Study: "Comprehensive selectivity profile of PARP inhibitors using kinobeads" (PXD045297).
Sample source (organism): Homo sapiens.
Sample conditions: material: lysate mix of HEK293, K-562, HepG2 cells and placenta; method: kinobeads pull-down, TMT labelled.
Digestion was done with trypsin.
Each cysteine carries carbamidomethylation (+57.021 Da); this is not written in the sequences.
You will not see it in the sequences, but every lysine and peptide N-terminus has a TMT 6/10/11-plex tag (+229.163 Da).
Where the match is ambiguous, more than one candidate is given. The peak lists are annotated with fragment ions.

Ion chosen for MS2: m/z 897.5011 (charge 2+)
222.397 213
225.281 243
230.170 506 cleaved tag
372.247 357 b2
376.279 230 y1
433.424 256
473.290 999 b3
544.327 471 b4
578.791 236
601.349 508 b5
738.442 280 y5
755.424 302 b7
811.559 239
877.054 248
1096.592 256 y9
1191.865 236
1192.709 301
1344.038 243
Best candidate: AATAGPGPGFGFASK
Probability: 0.99
Elemental formula: C77[13C]8H130N18[15N]2O22 | Calculated mass: 1792.9878 Da | Precursor mass error: -0.1 ppm | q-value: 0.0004 | Measured neutral mass: 1792.988 Da | Specificity: one end was not made by the enzyme